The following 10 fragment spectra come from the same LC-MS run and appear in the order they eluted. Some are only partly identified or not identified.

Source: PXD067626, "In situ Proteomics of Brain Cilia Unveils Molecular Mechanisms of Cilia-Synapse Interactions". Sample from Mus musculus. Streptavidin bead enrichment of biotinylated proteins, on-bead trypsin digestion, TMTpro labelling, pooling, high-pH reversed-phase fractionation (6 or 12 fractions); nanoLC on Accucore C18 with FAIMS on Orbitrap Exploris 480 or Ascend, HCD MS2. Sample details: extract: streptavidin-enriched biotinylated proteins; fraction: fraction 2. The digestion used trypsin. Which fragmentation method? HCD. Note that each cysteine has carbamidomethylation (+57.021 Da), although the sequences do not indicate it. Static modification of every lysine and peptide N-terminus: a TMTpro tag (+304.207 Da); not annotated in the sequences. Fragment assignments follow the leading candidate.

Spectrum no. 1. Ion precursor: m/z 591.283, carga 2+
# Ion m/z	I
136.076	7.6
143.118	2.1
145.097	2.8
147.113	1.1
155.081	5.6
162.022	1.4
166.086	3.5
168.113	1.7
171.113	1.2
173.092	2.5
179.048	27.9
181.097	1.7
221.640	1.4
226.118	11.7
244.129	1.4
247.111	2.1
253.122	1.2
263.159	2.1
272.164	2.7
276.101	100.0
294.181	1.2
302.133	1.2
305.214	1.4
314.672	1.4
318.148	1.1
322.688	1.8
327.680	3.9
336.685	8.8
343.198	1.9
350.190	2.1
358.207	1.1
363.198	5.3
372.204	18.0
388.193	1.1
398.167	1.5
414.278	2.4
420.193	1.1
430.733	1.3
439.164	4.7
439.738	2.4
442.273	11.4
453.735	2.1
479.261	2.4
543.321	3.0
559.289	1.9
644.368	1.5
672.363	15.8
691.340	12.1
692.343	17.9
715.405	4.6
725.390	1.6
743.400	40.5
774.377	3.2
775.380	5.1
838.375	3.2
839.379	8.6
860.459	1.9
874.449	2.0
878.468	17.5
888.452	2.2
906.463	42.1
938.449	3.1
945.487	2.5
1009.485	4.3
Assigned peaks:
179.048: y1
276.101: y2
439.164: y3
442.273: b1
543.321: b2
672.363: b3
743.400: b4
372.204: b4 2+
906.463: b5
453.735: b5 2+
725.390: b4-H2O
363.198: b4-H2O 2+
888.452: b5-H2O
414.278: a1
644.368: a3
715.405: a4
878.468: a5
302.133: TEA internal
136.076: Y immonium
305.214: whole tag
Likeliest peptide: HTEAYPC
Posterior probability: 0.99
Not ruled out: none found

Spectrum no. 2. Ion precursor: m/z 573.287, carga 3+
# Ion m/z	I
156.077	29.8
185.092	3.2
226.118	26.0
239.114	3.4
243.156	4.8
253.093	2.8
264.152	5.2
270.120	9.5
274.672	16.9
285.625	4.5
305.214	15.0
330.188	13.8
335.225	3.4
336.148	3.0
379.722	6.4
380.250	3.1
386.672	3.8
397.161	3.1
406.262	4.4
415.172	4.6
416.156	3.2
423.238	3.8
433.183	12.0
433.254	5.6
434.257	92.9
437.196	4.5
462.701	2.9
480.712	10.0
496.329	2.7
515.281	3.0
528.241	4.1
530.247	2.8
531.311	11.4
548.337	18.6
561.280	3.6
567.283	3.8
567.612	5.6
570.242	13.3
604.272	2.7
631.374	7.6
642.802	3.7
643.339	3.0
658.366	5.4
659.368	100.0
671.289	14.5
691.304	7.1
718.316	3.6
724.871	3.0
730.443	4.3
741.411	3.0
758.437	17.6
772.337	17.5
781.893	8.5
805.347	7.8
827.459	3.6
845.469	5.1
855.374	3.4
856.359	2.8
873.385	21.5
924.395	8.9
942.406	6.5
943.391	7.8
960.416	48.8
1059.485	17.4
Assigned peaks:
156.077: y1
270.120: y2
433.183: y3
570.242: y4
285.625: y4 2+
671.289: y5
336.148: y5 2+
772.337: y6
386.672: y6 2+
873.385: y7
437.196: y7 2+
960.416: y8
480.712: y8 2+
1059.485: y9
530.247: y9 2+
642.802: y11 2+
434.257: b1
531.311: b2
659.368: b3
758.437: b4
845.469: b5
643.339: b9 2+
724.871: b10 2+
781.893: b11 2+
253.093: y2-NH3
415.172: y3-H2O
416.156: y3-NH3
855.374: y7-H2O
856.359: y7-NH3
942.406: y8-H2O
943.391: y8-NH3
741.411: b4-NH3
827.459: b5-H2O
406.262: a1
631.374: a3
730.443: a4
567.283: precursor-H2O 3+
567.612: precursor-NH3 3+
226.118: PQ internal
239.114: TH internal
305.214: whole tag
Likeliest peptide: EPQVSTTTHYNH
Posterior probability: 0.99
Not ruled out: none found

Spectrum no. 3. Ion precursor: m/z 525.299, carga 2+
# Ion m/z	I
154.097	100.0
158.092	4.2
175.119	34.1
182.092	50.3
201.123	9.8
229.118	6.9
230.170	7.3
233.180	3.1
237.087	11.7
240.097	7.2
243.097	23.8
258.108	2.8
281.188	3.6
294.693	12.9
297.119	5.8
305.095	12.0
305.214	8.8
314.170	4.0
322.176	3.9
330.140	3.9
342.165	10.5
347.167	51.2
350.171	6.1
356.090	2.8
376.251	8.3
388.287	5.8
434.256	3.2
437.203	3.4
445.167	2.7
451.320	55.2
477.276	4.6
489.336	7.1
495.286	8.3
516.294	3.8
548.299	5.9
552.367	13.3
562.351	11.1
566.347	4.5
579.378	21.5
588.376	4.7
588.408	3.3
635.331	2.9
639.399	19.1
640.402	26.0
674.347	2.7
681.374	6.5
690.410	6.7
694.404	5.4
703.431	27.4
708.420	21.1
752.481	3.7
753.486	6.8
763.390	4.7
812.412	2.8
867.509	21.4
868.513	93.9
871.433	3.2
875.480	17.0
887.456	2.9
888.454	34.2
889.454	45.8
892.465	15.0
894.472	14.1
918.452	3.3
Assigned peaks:
175.119: y1
347.167: y3
674.347: y6
376.251: b1
489.336: b2
588.408: b3
703.431: b4
875.480: b6
158.092: y1-NH3
330.140: y3-NH3
445.167: y4-NH3
516.294: precursor-H2O 2+
305.214: whole tag
Likeliest peptide: AIVDGDR
Posterior probability: 0.90
Not ruled out: none found

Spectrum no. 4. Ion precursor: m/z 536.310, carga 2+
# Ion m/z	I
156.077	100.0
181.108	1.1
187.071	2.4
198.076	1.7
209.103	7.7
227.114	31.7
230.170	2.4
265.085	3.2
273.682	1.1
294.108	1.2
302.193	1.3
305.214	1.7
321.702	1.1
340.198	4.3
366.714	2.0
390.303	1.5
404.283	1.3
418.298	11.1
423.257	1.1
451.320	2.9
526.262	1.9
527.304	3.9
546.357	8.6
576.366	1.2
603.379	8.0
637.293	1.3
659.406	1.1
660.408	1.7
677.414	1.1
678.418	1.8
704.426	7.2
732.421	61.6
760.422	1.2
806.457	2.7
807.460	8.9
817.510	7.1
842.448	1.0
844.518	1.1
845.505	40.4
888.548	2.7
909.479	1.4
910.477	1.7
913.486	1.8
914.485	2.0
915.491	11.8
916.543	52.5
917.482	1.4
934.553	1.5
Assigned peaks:
156.077: y1
227.114: y2
340.198: y3
526.262: y5
418.298: b1
546.357: b2
603.379: b3
732.421: b4
845.505: b5
916.543: b6
209.103: y2-H2O
637.293: y6-NH3
390.303: a1
704.426: a4
817.510: a5
888.548: a6
527.304: precursor-H2O 2+
187.071: GE internal
305.214: whole tag
Likeliest peptide: LQGEIAH
Posterior probability: 0.99
Not ruled out: none found

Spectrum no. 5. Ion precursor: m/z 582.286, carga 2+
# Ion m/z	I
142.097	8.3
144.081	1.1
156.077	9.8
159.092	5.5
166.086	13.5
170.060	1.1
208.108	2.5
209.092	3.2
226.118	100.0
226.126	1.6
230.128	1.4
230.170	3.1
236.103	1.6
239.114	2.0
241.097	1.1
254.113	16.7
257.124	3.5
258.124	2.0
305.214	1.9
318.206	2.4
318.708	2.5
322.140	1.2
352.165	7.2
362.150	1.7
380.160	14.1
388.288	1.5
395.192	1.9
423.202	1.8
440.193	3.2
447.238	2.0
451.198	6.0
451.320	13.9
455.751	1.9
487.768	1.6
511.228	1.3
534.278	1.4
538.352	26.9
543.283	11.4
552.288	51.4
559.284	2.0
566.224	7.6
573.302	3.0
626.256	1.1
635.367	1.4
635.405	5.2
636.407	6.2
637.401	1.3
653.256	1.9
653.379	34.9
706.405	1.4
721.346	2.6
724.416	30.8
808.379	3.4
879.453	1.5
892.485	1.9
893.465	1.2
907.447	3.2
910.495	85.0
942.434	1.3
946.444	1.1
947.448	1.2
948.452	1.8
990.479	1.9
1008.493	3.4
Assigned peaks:
156.077: y1
257.124: y2
721.346: b3
808.379: b4
907.447: b5
1008.493: b6
239.114: y2-H2O
990.479: b6-H2O
879.453: a5
159.092: W immonium
305.214: whole tag
Likeliest peptide: WDDSVTH
Posterior probability: 0.25
Not ruled out: none of these - 0.75

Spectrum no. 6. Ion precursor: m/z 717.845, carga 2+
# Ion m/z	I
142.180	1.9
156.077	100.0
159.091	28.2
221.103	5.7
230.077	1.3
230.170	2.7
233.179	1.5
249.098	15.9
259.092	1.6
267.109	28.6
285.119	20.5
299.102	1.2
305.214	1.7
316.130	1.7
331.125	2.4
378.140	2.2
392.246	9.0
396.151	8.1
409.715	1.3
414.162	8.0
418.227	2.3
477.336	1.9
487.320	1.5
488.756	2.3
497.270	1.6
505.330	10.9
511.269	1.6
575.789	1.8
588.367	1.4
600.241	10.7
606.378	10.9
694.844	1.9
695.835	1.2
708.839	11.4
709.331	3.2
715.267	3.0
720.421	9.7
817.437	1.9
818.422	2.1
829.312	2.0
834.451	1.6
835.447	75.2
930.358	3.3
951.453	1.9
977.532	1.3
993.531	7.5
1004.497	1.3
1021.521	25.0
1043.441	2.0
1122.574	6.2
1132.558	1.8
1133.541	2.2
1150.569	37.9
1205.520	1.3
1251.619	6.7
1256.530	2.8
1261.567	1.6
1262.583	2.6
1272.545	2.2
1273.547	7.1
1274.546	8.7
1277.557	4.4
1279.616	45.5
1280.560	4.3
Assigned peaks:
156.077: y1
285.119: y2
414.162: y3
600.241: y4
715.267: y5
829.312: y6
930.358: y7
1043.441: y8
392.246: b1
505.330: b2
606.378: b3
720.421: b4
835.447: b5
1021.521: b6
1150.569: b7
1279.616: b8
267.109: y2-H2O
396.151: y3-H2O
487.320: b2-H2O
588.367: b3-H2O
817.437: b5-H2O
818.422: b5-NH3
1004.497: b6-NH3
1132.558: b7-H2O
1133.541: b7-NH3
1262.583: b8-NH3
477.336: a2
993.531: a6
1122.574: a7
1251.619: a8
708.839: precursor-H2O 2+
709.331: precursor-NH3 2+
230.077: ND internal
259.092: EE internal
316.130: WE internal
331.125: TND internal
159.091: W immonium
305.214: whole tag
Likeliest peptide: SLTNDWEEH
Posterior probability: 0.99
Not ruled out: none found

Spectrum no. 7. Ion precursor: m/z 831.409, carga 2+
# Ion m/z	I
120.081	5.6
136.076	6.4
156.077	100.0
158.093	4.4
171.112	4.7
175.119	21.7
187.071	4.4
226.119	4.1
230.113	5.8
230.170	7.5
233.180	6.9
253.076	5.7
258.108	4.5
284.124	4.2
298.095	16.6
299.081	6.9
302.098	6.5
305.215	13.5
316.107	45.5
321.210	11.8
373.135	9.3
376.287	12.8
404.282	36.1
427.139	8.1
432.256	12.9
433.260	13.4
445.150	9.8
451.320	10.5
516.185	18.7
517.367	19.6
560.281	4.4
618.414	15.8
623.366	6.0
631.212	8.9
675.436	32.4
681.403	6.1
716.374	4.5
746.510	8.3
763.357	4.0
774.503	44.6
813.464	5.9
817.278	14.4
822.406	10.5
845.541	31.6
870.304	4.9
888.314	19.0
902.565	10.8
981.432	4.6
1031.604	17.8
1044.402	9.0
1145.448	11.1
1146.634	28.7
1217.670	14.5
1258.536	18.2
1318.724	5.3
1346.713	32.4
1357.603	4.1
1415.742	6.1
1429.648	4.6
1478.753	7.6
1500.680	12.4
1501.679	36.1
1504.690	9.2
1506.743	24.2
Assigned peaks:
156.077: y1
316.107: y2
445.150: y3
516.185: y4
631.212: y5
817.278: y7
888.314: y8
1044.402: y10
1145.448: y11
1258.536: y12
404.282: b1
517.367: b2
618.414: b3
675.436: b4
774.503: b5
845.541: b6
902.565: b7
1031.604: b8
1146.634: b9
1217.670: b10
1346.713: b11
1506.743: b12
298.095: y2-H2O
427.139: y3-H2O
870.304: y8-H2O
376.287: a1
746.510: a5
1318.724: a11
1478.753: a12
822.406: precursor-H2O 2+
171.112: VA internal
187.071: GE internal
258.108: AGE internal
302.098: GED internal
373.135: AGED internal
305.215: whole tag
Likeliest peptide: VLTGVAGEDAECH
Posterior probability: 0.99
Not ruled out: none found

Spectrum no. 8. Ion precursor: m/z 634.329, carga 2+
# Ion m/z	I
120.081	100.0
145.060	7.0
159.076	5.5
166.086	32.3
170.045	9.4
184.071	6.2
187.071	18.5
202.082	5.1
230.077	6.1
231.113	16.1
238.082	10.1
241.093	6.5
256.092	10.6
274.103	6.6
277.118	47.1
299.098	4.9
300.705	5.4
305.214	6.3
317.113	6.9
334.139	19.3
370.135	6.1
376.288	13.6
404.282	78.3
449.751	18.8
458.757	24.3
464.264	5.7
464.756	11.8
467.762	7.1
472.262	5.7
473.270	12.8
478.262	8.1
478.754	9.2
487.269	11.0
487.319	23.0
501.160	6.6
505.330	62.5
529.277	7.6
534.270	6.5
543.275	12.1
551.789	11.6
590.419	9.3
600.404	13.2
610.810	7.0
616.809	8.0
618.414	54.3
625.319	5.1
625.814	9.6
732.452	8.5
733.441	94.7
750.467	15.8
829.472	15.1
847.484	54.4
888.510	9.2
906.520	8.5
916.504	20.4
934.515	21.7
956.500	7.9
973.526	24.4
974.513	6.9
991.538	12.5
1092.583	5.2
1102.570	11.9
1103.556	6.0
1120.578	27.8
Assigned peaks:
166.086: y1
277.118: y2
334.139: y3
404.282: b1
505.330: b2
618.414: b3
733.441: b4
847.484: b5
934.515: b6
991.538: b7
1102.570: b8
487.319: b2-H2O
600.404: b3-H2O
829.472: b5-H2O
916.504: b6-H2O
973.526: b7-H2O
974.513: b7-NH3
376.288: a1
590.419: a3
906.520: a6
625.319: precursor-H2O 2+
625.814: precursor-NH3 2+
145.060: SG internal
184.071: NS-H2O internal
202.082: NS internal
230.077: DN internal
238.082: SGE(-h2o)-H2O internal
256.092: SGE(-h2o) internal
370.135: NSGE(-h2o) internal
120.081: F immonium
305.214: whole tag
Likeliest peptide: VTLDNSGE(-h2o)F
Posterior probability: 0.80
Not ruled out: none of these - 0.20

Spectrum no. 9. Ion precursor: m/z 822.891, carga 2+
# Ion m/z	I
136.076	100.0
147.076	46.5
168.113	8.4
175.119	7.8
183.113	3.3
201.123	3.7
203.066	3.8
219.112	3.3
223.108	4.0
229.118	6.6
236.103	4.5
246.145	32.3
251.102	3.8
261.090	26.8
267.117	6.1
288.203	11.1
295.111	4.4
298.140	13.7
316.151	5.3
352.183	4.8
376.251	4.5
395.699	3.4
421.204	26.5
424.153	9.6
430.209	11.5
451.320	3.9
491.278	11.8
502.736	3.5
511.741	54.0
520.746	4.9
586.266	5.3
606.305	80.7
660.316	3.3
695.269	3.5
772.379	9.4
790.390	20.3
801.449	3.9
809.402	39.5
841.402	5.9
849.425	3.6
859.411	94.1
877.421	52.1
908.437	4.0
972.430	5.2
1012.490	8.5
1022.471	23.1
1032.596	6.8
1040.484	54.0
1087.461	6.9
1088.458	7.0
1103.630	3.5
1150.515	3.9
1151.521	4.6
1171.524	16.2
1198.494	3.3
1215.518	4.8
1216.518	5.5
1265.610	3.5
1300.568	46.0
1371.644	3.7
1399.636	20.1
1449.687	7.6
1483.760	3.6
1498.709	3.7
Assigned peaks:
147.076: y1
246.145: y2
376.251: b1
491.278: b2
606.305: b3
790.390: b5
877.421: b6
1040.484: b7
1171.524: b8
1300.568: b9
1399.636: b10
1498.709: b11
229.118: y2-NH3
772.379: b5-H2O
859.411: b6-H2O
1022.471: b7-H2O
849.425: a6
1012.490: a7
1371.644: a10
223.108: SY-CO internal
251.102: SY internal
261.090: ME internal
267.117: YM-CO internal
295.111: YM internal
424.153: YME internal
695.269: PSSYME internal
136.076: Y immonium
Likeliest peptide: ADDPSSYMEVVQ
Posterior probability: 0.99
Not ruled out: none found

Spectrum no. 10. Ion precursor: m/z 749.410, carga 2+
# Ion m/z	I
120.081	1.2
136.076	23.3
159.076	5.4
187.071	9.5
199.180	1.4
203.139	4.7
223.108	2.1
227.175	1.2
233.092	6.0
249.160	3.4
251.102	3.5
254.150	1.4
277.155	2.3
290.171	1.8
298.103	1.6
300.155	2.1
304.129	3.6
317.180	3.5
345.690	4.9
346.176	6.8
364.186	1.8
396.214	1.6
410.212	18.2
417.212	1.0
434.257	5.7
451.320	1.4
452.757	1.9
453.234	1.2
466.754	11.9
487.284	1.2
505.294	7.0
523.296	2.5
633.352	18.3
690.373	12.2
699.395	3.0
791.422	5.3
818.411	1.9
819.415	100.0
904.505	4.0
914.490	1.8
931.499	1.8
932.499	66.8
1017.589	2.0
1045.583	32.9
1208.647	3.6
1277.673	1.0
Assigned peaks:
203.139: y2
290.171: y3
453.234: y4
434.257: b1
505.294: b2
633.352: b3
690.373: b4
819.415: b5
932.499: b6
1045.583: b7
1208.647: b8
487.284: b2-H2O
914.490: b6-H2O
1277.673: b9-H2O
791.422: a5
904.505: a6
1017.589: a7
159.076: SA internal
187.071: GE internal
199.180: IL-CO internal
223.108: YS-CO internal
227.175: IL internal
233.092: YS-H2O internal
249.160: LY-CO internal
251.102: YS internal
277.155: LY internal
300.155: GEI internal
346.176: LYS-H2O internal
364.186: LYS internal
136.076: Y immonium
Likeliest peptide: EAQGEILYSAL
Posterior probability: 0.99
Not ruled out: none found